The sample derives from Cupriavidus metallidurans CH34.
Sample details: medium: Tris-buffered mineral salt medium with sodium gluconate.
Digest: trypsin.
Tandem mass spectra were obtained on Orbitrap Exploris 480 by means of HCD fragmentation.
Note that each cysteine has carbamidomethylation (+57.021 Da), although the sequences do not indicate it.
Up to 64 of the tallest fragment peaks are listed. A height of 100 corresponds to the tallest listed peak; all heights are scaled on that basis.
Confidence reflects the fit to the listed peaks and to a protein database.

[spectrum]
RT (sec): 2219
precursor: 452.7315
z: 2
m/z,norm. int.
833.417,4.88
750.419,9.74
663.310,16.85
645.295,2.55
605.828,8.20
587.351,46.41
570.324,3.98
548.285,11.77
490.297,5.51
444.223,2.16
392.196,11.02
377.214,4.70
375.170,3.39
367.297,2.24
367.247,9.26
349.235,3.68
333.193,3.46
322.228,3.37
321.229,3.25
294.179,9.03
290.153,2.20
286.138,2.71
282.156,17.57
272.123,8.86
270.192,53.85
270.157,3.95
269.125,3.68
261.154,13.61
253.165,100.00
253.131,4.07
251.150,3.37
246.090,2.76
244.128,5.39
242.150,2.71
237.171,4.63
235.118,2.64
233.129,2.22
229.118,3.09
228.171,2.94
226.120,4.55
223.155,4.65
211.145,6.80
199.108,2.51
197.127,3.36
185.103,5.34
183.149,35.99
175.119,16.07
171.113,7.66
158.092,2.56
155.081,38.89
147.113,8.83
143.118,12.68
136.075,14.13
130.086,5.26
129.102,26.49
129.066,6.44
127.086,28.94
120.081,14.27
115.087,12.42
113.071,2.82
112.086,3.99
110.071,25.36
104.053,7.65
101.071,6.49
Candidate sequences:
- AGLDGVMNK (confident, 99%)
Mods: none | Chemical formula: C37H65N11O13S | Calculated mass: 903.4484 Da | Error: +0.0 ppm | Cleavages seen: 7 of 8 | Protein's organism: Cupriavidus metallidurans
Fragment ions: a2 (101.071), imm M (104.053), b2 (129.066), y1-18 (129.102), y1-17 (130.086), y1 (147.113), b3 (242.150), y2-17 (244.128), y2 (261.154), y3-17 (375.170), y3 (392.196), y5 (548.285), y6 (663.310), y8 (833.417)